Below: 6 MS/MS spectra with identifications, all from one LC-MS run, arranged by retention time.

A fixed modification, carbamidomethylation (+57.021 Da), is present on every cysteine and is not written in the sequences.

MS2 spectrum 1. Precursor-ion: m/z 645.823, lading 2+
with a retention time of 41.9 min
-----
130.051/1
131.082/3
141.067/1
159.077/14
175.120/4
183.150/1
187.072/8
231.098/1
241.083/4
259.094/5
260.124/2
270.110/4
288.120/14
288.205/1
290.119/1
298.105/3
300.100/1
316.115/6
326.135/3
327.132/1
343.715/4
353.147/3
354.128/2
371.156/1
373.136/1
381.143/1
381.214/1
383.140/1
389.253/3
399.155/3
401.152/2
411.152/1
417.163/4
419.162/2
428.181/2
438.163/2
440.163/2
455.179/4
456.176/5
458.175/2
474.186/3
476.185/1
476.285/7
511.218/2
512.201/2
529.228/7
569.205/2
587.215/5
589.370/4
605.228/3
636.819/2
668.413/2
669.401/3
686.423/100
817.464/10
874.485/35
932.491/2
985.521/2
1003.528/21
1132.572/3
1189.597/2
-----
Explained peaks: {"y1": 175.120, "y2": 288.205, "y3": 389.253, "y4": 476.285, "y5": 589.370, "y6": 686.423, "y6 2+": 343.715, "y7": 817.464, "y8": 874.485, "y9": 1003.528, "y10": 1132.572, "y11": 1189.597, "b2": 159.077, "b3": 288.120, "b4": 417.163, "b5": 474.186, "b6": 605.228, "y6-H2O": 668.413, "y6-NH3": 669.401, "y9-H2O": 985.521, "b2-H2O": 141.067, "b3-H2O": 270.110, "b4-H2O": 399.155, "b5-H2O": 456.176, "b6-H2O": 587.215, "a2": 131.082, "a3": 260.124, "p-H2O 2+": 636.819, "internal GE": 187.072, "internal EE-CO": 231.098, "internal EE-H2O": 241.083, "internal EE": 259.094, "internal GEE-H2O": 298.105, "internal GEE": 316.115, "internal GEEG": 373.136}
Best match: TGEEGMPLSTIR
Estimated probability: 99%
Alternative assignments: none found
Matched intensity: 85%

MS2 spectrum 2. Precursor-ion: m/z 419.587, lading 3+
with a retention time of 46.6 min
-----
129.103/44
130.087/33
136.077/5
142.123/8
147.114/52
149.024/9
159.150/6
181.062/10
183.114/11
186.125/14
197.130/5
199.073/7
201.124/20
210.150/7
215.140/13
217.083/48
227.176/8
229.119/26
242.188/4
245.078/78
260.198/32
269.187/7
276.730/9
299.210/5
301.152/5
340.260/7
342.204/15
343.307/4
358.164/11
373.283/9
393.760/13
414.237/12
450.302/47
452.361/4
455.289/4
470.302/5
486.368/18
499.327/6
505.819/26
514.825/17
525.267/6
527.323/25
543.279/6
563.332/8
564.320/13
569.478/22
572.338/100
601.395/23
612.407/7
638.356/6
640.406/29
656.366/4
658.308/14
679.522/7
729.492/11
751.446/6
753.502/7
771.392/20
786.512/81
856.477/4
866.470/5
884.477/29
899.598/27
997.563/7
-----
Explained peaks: {"y1": 147.114, "y2": 260.198, "y3": 373.283, "y4": 486.368, "y5": 601.395, "y6": 729.492, "y7": 786.512, "y7 2+": 393.760, "y8": 899.598, "y8 2+": 450.302, "y9 2+": 514.825, "y10 2+": 572.338, "b2": 229.119, "b3": 358.164, "b6": 656.366, "b7": 771.392, "b8": 884.477, "b9": 997.563, "y1-H2O": 129.103, "y1-NH3": 130.087, "y2-H2O": 242.188, "y9-H2O 2+": 505.819, "y10-H2O 2+": 563.332, "b6-H2O": 638.356, "b8-H2O": 866.470, "a2": 201.124, "a8": 856.477, "internal GK": 186.125, "internal DE-CO": 217.083, "internal LL": 227.176, "internal DE": 245.078, "internal LGK": 299.210, "internal GKD": 301.152, "internal LLL": 340.260, "internal DLL": 342.204, "internal LGKD": 414.237, "internal DLLL": 455.289, "internal KDLL": 470.302}
Best match: IDELGKDLLLK
Estimated probability: 99%
Alternative assignments: none found
Matched intensity: 78%

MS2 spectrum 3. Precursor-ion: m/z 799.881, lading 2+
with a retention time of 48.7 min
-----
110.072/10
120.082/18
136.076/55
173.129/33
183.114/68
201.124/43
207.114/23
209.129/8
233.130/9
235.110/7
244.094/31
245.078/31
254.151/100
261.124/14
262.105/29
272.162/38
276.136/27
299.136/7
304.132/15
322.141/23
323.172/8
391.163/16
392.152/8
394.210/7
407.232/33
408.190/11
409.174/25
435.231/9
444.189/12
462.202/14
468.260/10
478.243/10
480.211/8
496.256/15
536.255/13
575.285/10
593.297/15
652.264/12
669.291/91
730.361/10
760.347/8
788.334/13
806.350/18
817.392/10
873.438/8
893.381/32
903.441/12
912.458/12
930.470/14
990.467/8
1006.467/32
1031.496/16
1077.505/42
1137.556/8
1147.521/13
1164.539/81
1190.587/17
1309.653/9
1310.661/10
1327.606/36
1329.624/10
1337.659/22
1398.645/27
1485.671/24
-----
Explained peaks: {"y2": 262.105, "y3": 409.174, "y5": 669.291, "y6": 806.350, "y7": 893.381, "y8": 1006.467, "y9": 1077.505, "y10": 1164.539, "y11": 1327.606, "y12": 1398.645, "y13": 1485.671, "b2": 201.124, "b3": 272.162, "b4": 435.231, "b6": 593.297, "b9": 930.470, "b11": 1190.587, "b12": 1337.659, "y2-H2O": 244.094, "y2-NH3": 245.078, "y3-H2O": 391.163, "y5-NH3": 652.264, "y6-H2O": 788.334, "y10-NH3": 1147.521, "b2-H2O": 183.114, "b3-H2O": 254.151, "b6-H2O": 575.285, "b9-H2O": 912.458, "a2": 173.129, "a4": 407.232, "internal AY-CO": 207.114, "internal PY-CO": 233.130, "internal AY": 235.110, "internal PY": 261.124, "internal FQ": 276.136, "internal SAY-H2O": 304.132, "internal SAY": 322.141, "internal PYF": 408.190, "internal PYFQ": 536.255, "immonium H": 110.072, "immonium F": 120.082, "immonium Y": 136.076}
Best match: ISAYSALSHPYFQD
Estimated probability: 99%
Alternative assignments: none found
Matched intensity: 85%

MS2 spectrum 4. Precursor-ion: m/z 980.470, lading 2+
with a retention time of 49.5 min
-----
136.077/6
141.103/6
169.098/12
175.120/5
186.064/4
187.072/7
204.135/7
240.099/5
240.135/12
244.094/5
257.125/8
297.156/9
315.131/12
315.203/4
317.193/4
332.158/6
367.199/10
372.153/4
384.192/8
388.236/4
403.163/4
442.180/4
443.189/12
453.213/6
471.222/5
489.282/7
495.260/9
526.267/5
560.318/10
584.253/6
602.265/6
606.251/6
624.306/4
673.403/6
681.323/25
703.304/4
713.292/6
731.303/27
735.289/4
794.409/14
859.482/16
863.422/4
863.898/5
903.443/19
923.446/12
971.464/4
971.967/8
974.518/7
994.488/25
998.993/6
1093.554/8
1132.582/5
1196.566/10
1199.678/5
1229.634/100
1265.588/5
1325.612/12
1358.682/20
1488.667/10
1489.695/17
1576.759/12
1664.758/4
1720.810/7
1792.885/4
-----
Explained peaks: {"y1": 175.120, "y3": 317.193, "y4": 388.236, "y5": 489.282, "y6": 560.318, "y7": 673.403, "y8": 859.482, "y9": 974.518, "y11": 1132.582, "y12": 1229.634, "y13": 1358.682, "y15": 1576.759, "y17": 1720.810, "b2": 169.098, "b3": 240.135, "b4": 297.156, "b5": 384.192, "b6": 471.222, "b7": 602.265, "b8": 731.303, "b6-H2O": 453.213, "b7-H2O": 584.253, "b8-H2O": 713.292, "a2": 141.103, "p-H2O 2+": 971.464, "p-NH3 2+": 971.967, "internal AD": 187.072}
Best match: PAAGSSMEPSADWLATAAAR
Estimated probability: 99%
Alternative assignments: none found
Matched intensity: 51%

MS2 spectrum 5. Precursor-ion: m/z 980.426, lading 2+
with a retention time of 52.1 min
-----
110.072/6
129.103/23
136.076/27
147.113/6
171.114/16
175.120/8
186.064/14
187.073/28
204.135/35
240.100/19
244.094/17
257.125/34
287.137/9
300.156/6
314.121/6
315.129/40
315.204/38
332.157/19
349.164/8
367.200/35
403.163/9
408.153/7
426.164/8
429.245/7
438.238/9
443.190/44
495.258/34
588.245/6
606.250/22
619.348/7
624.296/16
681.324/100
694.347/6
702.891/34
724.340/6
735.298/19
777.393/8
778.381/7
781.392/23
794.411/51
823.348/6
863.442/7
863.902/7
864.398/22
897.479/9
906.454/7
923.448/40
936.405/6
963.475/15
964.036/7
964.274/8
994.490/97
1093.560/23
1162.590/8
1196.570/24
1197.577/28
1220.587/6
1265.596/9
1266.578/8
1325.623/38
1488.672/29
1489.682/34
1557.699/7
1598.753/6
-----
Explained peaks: {"y1": 147.113, "y2": 204.135, "y3": 367.200, "y4": 438.238, "y5": 495.258, "y6": 624.296, "y7": 681.324, "y8": 794.411, "y9": 923.448, "y10": 994.490, "y11": 1093.560, "y1-H2O": 129.103, "internal GEG": 244.094, "internal VAE": 300.156, "internal GEGA": 315.129, "immonium Y": 136.076}
Best match: [Carbamyl]-DQQYECVAEIGEGAYGK
Estimated probability: 99%
Alternative assignments: none found
Matched intensity: 44%

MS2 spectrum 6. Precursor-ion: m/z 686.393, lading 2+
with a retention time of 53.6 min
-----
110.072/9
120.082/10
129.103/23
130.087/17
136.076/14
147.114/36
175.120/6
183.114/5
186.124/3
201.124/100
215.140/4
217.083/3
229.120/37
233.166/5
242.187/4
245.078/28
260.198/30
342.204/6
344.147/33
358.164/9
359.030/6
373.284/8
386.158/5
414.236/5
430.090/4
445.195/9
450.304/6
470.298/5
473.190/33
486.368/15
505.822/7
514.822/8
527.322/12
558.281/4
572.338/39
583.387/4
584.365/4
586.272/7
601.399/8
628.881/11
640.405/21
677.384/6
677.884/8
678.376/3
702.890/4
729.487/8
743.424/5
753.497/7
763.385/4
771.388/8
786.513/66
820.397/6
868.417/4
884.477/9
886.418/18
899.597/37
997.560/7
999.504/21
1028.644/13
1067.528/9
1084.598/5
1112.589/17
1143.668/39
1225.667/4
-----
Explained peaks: {"y1": 147.114, "y2": 260.198, "y3": 373.284, "y4": 486.368, "y5": 601.399, "y6": 729.487, "y7": 786.513, "y8": 899.597, "y8 2+": 450.304, "y9": 1028.644, "y9 2+": 514.822, "y10": 1143.668, "y10 2+": 572.338, "y11 2+": 628.881, "b2": 229.120, "b3": 344.147, "b4": 473.190, "b5": 586.272, "b7": 771.388, "b8": 886.418, "b9": 999.504, "b10": 1112.589, "b11": 1225.667, "y1-H2O": 129.103, "y1-NH3": 130.087, "y2-H2O": 242.187, "y5-H2O": 583.387, "y5-NH3": 584.365, "y9-H2O 2+": 505.822, "b8-H2O": 868.417, "a2": 201.124, "a4": 445.195, "a5": 558.281, "a10": 1084.598, "p-H2O 2+": 677.384, "p-NH3 2+": 677.884, "internal GK": 186.124, "internal DE-CO": 217.083, "internal DE": 245.078, "internal DLL": 342.204, "internal IDE": 358.164, "internal LGKD": 414.236, "internal KDLL": 470.298}
Best match: DIDELGKDLLLK
Estimated probability: 99%
Alternative assignments: none found
Matched intensity: 83%

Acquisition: Organism: Homo sapiens. Note that fragmentation was by HCD.